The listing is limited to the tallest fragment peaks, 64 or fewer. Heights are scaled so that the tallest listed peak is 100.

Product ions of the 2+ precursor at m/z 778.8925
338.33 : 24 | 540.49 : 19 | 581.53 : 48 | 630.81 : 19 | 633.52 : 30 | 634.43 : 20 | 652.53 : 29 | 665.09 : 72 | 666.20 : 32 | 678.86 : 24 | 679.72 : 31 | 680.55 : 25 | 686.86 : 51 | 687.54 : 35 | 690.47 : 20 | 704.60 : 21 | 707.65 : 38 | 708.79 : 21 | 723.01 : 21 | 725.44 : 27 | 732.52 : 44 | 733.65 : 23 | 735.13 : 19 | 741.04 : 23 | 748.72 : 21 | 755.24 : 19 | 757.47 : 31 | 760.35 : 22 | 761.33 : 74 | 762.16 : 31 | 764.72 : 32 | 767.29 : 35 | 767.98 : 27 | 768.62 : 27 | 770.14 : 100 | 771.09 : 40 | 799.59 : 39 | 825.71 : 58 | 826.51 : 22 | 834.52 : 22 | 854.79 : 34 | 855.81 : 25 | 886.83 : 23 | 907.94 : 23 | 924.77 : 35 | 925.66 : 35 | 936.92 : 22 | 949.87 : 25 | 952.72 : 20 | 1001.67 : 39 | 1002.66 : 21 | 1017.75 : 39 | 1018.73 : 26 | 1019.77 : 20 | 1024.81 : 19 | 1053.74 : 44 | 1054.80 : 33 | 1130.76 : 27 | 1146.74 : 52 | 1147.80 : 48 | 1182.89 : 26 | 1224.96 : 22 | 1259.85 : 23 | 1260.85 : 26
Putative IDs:
1. IALLEW(+31.99)FANEYR (confidence 90%)
Modifications: dioxidation on W6
Precursor mass error: +2.2 ppm
Backbone bonds with an ion: 7 of 11
Observed mass: 1555.770 Da
Order not shown by the fragments: I1-L3, N9-E10, Y11-R12
Marked peaks:
- 770.14: prec-H2O^2+
- 1146.74: y8
- 581.53: y4
- 1017.75: y7
- 799.59: y6
- 652.53: y5
- 1018.73: y7 13C
- 338.33: y2
- 1259.85: y9
- 540.49: b5

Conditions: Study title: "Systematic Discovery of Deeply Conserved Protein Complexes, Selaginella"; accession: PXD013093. The specimen is from Selaginella moellendorffii. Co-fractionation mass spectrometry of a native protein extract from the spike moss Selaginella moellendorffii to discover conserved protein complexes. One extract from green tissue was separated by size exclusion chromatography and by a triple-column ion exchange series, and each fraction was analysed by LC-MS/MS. Sample details: run type: fraction series; material: green tissue; extract: native protein extract, size exclusion chromatography; fraction: SEC fraction 04. The peptides come from proteins digested with trypsin. Instrument = Orbitrap Fusion Lumos. Fragment m/z values are accurate only to about 0.5.